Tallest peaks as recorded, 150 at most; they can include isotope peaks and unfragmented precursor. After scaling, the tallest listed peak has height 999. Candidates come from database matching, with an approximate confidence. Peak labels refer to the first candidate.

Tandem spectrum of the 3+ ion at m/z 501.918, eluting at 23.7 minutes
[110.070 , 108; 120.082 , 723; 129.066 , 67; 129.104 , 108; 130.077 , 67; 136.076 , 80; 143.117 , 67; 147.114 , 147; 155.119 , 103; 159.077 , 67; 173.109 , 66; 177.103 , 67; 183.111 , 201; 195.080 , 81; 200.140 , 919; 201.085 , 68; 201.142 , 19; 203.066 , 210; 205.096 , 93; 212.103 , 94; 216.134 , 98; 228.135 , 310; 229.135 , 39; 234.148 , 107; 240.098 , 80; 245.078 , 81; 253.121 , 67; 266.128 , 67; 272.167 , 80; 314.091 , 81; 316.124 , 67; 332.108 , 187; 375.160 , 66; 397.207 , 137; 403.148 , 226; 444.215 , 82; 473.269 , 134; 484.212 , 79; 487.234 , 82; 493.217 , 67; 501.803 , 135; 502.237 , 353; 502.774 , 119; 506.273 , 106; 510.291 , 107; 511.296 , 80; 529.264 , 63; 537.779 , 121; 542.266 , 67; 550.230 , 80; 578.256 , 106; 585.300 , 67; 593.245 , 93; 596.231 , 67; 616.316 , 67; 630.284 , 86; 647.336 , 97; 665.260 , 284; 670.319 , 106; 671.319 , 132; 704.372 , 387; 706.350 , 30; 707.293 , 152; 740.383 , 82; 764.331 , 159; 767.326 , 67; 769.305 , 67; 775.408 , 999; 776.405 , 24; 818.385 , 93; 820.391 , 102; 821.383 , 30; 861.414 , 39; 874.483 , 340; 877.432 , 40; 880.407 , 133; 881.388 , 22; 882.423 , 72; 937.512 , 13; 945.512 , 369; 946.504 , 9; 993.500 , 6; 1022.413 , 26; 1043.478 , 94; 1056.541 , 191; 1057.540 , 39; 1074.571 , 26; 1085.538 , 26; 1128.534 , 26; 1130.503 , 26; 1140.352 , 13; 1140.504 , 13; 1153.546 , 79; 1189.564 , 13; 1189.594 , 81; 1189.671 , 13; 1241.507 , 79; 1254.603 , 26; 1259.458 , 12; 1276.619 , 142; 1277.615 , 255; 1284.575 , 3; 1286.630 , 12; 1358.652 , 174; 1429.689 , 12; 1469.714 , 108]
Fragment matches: y(7) 775.408 | a(2) 200.140 | y(6) 704.372 | y(9) 945.512 | y(8) 874.483 | b(2) 228.135 | int SDEA 403.148 | int SD 203.066 | y(10)-H2O 1056.541 | int SDE 332.108 | y(1) 147.114 | y(12) 1276.619 | y(3) 397.207 | y(9)^2+ 473.269 | y(10)^2+ 537.779 | immonium H 110.070 | y(1)-H2O 129.104 | y(2) 234.148 | y(4) 510.291 | b(13)-H2O^2+ 670.319 | y(2)-H2O 216.134 | b(6) 630.284 | int DE 245.078 | y(11) 1189.594 | immonium Y 136.076 | int AG 129.066 | int AGH 266.128 | y(10)-NH3^2+ 529.264 | y(10)-H2O isotope 1057.540 | y(10) 1074.571 | y(7) isotope 776.405 | a(2) isotope 201.142
Best hit: NLSDEAVAGHIYSK (secure)
Molecular formula: C65H102N18O23
Calculated monoisotopic mass: 1502.7365 Da
Bond coverage: 11 of 13
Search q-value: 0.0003
Protein: Protein SIEVE ELEMENT OCCLUSION B-like (E5676_scaffold216G001850, A0A5A7UVD0)
Taxon: Cucumis melo
Precursor neutral mass: 1502.732 Da
Order taken from the database: N1-L2, G9-H10

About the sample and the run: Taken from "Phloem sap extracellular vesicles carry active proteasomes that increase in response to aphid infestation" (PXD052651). organism=Cucumis melo var. momordica. Sample conditions: material: phloem sap extracellular vesicles. Protease used: trypsin. The instrument used was TripleTOF 5600.